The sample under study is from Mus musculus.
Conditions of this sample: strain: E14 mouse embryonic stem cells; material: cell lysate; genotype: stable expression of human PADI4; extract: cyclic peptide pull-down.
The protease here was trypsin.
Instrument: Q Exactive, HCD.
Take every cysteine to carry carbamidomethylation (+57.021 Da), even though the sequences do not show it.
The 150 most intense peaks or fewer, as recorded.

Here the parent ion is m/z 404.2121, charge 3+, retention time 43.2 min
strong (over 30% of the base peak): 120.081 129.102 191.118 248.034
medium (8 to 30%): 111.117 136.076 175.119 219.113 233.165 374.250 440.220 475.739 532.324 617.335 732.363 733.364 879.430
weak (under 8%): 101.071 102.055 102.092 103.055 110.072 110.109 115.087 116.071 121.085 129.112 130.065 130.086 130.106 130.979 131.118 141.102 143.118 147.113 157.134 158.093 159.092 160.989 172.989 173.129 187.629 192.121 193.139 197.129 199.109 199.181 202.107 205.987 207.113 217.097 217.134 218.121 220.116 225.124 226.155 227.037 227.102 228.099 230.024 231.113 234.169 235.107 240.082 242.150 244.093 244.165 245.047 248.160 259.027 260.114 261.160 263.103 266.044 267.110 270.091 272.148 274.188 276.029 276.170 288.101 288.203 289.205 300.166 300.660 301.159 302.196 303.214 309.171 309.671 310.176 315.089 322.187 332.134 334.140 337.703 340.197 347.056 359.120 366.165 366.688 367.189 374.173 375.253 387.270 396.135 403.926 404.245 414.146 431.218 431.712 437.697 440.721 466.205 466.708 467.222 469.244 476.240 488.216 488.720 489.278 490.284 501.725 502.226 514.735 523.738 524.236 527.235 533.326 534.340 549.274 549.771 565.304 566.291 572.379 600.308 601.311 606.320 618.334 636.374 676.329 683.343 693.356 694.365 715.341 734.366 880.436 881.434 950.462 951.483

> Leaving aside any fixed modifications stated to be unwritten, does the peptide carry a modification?
Modifications to report: none.

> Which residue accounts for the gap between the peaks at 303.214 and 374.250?
The separation is 71.036, consistent with alanine (A) at residue mass 71.037.

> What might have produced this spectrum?
1. IFAFDQDAKR	99%

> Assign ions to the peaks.
101.071: Imm-Q
120.081: Imm-F
121.085: Imm-F iso1
129.112: Imm-R
158.093: y1-NH3
175.119: y1
187.629: y3(2+)
191.118: int. FA-CO
192.121: int. FA-CO iso1
219.113: int. FA
220.116: int. FA iso1
233.165: a2
234.169: a2 iso1
235.107: int. FD-CO
244.093: int. DQ
261.160: b2
263.103: int. FD
300.166: y5-H2O(2+)
300.660: y5-NH3(2+)
301.159: y5-NH3(2+) iso1
303.214: y2
309.171: y5(2+)
309.671: y5(2+) iso1
334.140: int. AFD
359.120: int. DQD
366.688: y6(2+)
367.189: y6(2+) iso1
374.250: y3
375.253: y3 iso1
431.218: y7-H2O(2+)
431.712: y7-NH3(2+)
440.220: y7(2+)
440.721: y7(2+) iso1
467.222: y8-NH3(2+)
475.739: y8(2+)
476.240: y8(2+) iso1
489.278: y4
490.284: y4 iso1
549.274: y9(2+)
549.771: y9(2+) iso1
600.308: y5-NH3
601.311: y5-NH3 iso1
617.335: y5
618.334: y5 iso1
715.341: y6-NH3
732.363: y6
733.364: y6 iso1
734.366: y6 iso2
879.430: y7
880.436: y7 iso1
881.434: y7 iso2
950.462: y8

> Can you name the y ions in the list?
y1, y2, y3, y4, y5, y6, y7, y8 and y9.

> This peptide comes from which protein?
28S rRNA (cytosine-C(5))-methyltransferase (Nsun5, Q8K4F6), residues 254 to 263.

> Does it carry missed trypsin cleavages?
1, located after K9.